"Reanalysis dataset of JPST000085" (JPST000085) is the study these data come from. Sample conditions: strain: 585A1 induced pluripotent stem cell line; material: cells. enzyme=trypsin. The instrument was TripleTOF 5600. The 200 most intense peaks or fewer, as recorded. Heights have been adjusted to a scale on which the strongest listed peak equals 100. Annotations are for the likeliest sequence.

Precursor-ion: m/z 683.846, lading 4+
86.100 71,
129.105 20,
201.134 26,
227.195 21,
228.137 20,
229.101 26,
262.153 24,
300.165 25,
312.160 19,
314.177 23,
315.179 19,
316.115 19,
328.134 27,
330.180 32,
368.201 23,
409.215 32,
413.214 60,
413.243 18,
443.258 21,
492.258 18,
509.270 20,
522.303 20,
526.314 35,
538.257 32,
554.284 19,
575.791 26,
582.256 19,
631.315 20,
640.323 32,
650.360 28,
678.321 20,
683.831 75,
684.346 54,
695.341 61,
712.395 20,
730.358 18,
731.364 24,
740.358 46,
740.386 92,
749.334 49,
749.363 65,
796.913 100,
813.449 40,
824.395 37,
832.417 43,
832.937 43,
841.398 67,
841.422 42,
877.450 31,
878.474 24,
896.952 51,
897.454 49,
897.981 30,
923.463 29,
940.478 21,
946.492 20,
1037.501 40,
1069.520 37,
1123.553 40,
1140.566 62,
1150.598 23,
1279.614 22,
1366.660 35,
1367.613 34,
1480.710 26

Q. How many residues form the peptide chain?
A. Its length is 24 residues.

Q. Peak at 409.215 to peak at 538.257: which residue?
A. Here the gap is 129.042, a match for glutamate (E) with its residue mass of 129.043.

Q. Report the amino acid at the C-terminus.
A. Residue: lysine (K).

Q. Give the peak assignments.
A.
ion	m/z
imm. L/I	86.100
b2	228.137
a3	314.177
internal GEE	316.115
y3	409.215
b4	413.214
internal VEAL	413.243
internal LISE	443.258
b5-NH3	509.270
b5	526.314
y4	538.257
y9++	575.791
y16+++	631.315
b7-NH3	695.341
y12-H2O++	731.364
y12++	740.358
y6	749.334
y13++	796.913
b8-NH3	824.395
y14++	832.417
b8	841.398
y7	877.450
y15++	896.952
y15++ 13C	897.454
b9-NH3	923.463
b9	940.478
y16++	946.492
y8	1037.501
b10	1069.520
b11-NH3	1123.553
b11	1140.566
y10	1279.614
y11	1366.660

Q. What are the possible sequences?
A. LNNALGEEVEALISELC[Carbamidomethyl]KPNEFDK (very high)

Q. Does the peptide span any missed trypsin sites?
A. The peptide contains none.

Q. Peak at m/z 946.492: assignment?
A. That peak, m/z 946.492, is y16++: the last 16 residues (VEALISELCKPNEFDK), charge 2+.

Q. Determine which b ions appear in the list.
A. b2, b4, b5, b8, b9, b10 and b11.